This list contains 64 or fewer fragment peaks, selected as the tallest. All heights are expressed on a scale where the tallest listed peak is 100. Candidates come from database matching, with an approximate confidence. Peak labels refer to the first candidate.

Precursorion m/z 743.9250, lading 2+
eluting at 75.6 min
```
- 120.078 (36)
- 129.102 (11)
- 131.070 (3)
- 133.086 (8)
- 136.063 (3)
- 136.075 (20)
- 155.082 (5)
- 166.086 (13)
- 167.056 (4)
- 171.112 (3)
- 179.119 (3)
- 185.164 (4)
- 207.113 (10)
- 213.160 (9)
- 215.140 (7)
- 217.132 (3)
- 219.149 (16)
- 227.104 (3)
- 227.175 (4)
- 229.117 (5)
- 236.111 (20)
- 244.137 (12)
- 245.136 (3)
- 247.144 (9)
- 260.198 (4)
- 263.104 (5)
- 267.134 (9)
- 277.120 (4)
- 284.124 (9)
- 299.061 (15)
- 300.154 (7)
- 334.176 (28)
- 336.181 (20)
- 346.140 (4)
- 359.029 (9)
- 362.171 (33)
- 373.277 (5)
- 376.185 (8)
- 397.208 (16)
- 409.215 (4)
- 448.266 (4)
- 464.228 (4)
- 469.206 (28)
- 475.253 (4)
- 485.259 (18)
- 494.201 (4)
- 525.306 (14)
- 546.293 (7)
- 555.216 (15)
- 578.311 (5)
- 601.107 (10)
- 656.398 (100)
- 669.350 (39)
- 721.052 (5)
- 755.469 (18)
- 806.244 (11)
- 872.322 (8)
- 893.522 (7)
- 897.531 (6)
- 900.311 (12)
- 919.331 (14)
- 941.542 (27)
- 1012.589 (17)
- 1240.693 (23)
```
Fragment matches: 219.149 a2 | 247.144 b2 | 260.198 y2 | 284.124 internal PGE | 300.154 internal DLA | 334.176 a3 | 362.171 b3 | 373.277 y3 | 376.185 internal FDL | 397.208 internal PGEL | 475.253 b4 | 525.306 internal PGELK | 546.293 b5 | 656.398 y6 | 755.469 y7 | 941.542 y8 | 1012.589 y9 | 1240.693 y11
Candidate: VFDLAWVPGELKL
Assignment confidence: 99%
Modifications: none | Formula: C73H111N15O18 | Error: +8.3 ppm | Cleavages seen: 8 of 12 | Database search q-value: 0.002 | Protein: Denticleless protein homolog (DTL, Q9NZJ0) | Taxon: Homo sapiens | Measured neutral mass: 1485.835 Da

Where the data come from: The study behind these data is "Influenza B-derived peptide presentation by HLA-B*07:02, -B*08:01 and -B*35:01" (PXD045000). Sample species: Homo sapiens. Cryomilled cell lysis, HLA-I immunoaffinity purification with W6/32, acid elution, RP-HPLC fractionation pooled into 9 pools, iRT peptides spiked; DDA LC-MS/MS on Q Exactive Plus. Sample details: strain: C1R.B*35:01; material: B-lymphoblastoid cells; genotype: transfected with HLA-B*35:01; treatment: uninfected; extract: HLA class I peptides immunopurified with W6/32 antibody; fraction: pool 8. Undigested sample; no protease applied.